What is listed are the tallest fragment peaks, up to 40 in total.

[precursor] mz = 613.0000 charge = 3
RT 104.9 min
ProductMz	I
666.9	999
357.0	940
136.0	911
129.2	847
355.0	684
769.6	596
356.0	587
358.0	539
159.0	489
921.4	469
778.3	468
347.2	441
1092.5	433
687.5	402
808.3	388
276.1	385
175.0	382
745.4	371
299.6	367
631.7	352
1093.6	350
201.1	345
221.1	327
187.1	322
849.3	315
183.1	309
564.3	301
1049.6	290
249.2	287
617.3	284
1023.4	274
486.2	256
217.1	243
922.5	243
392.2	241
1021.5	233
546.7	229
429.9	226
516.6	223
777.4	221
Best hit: DAIFQAVAYLKEELAR
How sure: very strong, 99%
Lower-ranked matches: none in contention
Formula: C84H133N21O25; Monoisotopic mass: 1835.9781 Da; Error: +0.0 ppm; Protein: Transmembrane protein 260 isoform X1 (tmem260.L, A0A1L8FAB2); Position in protein: 685-700; Organism: Xenopus laevis; Precursor neutral mass: 1835.978 Da; Order taken from the database: D1-A2, F4-Q5, A6-A8, E12-A15
Peak annotations:
  136.0 Imm-Y
  159.0 a2
  175.0 y1
  187.1 b2
  429.9 y7++
  546.7 b10++ or y9++
  617.3 y5
  631.7 y11++
  745.4 y6
  769.6 y13++
  1021.5 y8
  1092.5 y9 or b10

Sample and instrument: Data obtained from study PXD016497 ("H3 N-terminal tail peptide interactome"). The biological source of the sample is Xenopus laevis. Experimental condition: material: egg extract; extract: biotinylated H3.3 N-terminal tail peptide pull-down, streptavidin beads. The proteins had been digested by trypsin. These are HCD spectra acquired on Orbitrap Fusion. Fragment tolerance: 0.5 m/z.